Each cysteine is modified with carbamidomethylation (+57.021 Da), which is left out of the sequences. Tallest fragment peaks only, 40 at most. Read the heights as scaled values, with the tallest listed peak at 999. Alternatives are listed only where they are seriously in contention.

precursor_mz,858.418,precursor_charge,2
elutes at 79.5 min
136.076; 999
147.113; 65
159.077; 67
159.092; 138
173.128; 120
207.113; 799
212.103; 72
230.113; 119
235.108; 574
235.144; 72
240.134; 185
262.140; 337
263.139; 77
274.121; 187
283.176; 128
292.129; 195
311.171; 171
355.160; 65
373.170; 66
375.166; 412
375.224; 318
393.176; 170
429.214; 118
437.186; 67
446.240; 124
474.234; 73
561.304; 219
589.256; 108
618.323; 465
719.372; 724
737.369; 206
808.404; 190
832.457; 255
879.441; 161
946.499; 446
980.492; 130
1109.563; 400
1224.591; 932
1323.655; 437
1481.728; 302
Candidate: YAGTVDYNITGWLDK
P(correct): 0.99
Mods: none | Elemental formula: C79H114N18O25 | Bond coverage: 13 of 14 | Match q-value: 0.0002 | Specificity: one end was not made by the enzyme
Interpreted peaks: y1 (147.113), y2 (262.140), y3 (375.224), y4 (561.304), y5 (618.323), y6 (719.372), y7 (832.457), y8 (946.499), y9 (1109.563), y10 (1224.591), y11 (1323.655), y13 (1481.728), b2 (235.108), b3 (292.129), b4 (393.176), b3-H2O (274.121), b4-H2O (375.166), b5-H2O (474.234), b6-H2O (589.256), a2 (207.113), internal GT (159.077), internal AGT-H2O (212.103), internal AGT (230.113), internal GTVD (373.170), immonium Y (136.076), immonium W (159.092)

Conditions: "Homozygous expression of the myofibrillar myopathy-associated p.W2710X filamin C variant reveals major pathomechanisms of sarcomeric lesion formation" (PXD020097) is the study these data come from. The sample under study is from Mus musculus. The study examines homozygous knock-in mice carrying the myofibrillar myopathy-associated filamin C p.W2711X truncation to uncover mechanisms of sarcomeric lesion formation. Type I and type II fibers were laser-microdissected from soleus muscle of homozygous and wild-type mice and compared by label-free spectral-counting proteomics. Experimental condition: material: soleus muscle fiber sarcoplasm, laser-microdissected; extract: tryptic digest. Digestion was done with trypsin. Instrument used: Q Exactive.